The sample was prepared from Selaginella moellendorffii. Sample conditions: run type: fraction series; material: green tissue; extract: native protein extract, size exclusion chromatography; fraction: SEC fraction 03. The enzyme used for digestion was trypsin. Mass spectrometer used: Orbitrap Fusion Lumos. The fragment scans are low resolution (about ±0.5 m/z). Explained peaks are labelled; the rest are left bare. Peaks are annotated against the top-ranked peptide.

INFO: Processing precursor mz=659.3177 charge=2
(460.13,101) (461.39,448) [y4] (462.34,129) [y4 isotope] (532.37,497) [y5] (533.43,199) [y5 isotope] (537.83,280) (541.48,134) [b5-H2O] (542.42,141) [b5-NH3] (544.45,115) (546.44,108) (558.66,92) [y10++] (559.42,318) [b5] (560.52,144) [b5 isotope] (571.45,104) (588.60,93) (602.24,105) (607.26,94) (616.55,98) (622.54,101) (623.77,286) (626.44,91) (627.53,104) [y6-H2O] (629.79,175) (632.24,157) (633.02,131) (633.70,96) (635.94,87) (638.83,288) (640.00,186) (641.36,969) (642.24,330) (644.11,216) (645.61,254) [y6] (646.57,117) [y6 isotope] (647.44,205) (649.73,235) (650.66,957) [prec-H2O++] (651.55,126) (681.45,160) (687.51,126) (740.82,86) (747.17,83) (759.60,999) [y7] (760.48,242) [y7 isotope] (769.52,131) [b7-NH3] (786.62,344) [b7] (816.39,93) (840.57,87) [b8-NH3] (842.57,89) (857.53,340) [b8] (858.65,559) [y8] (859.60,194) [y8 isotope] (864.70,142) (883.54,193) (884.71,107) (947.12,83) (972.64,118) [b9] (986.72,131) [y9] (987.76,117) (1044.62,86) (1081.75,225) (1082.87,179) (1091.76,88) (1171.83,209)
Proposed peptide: DSEQVNLADAQK [very high]
PTMs: none
Calculated monoisotopic mass: 1316.6208 Da
Mass error: +0.0 ppm
Bonds covered: 8 of 11
Neutral mass: 1316.621 Da
Order not shown by the fragments: D1-S2, A10-K12